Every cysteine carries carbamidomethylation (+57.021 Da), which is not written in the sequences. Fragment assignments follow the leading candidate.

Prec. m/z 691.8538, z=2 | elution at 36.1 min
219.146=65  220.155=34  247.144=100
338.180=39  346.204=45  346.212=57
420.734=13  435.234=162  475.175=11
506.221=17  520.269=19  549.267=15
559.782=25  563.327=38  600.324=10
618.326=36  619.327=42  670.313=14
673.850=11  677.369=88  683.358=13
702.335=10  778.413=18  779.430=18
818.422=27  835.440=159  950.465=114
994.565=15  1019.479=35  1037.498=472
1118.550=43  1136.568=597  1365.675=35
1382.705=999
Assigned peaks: 338.180 (y2 +YR), 435.234 (y3 +P), 563.327 (y4 +K), 677.369 (y5 +N), 778.413 (y6 +T), 835.440 (y7 +G), 950.465 (y8 +D), 1037.498 (y9 +S), 1136.568 (y10 +V), 618.326 (y11++ +V), 247.144 (b2 +FV), 346.212 (b3 +V), 818.422 (y7-NH3), 1019.479 (y9-H2O), 1118.550 (y10-H2O), 559.782 (y10-H2O++), 219.146 (a2), 1382.705 (precursor)
Match: FVVSDGTNKPYR - confident, 99%
Chemical formula: C62H95N17O19 | Monoisotopic mass: 1381.6990 Da | Mass error: -4.3 ppm | Matched intensity: 91% | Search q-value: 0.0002 | Protein: NADH-quinone oxidoreductase subunit D (nuoD, Q9A6X4) | Residues: 345-356 | Taxon: Caulobacter vibrioides | Residues whose order the peaks leave open: Y11-R12

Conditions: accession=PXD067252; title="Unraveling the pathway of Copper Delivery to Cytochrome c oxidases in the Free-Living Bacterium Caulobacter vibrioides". Species: Caulobacter vibrioides NA1000. Conditions of this sample: strain: NA1000; material: whole cells. The protease used was trypsin. Spectrometer: timsTOF Pro.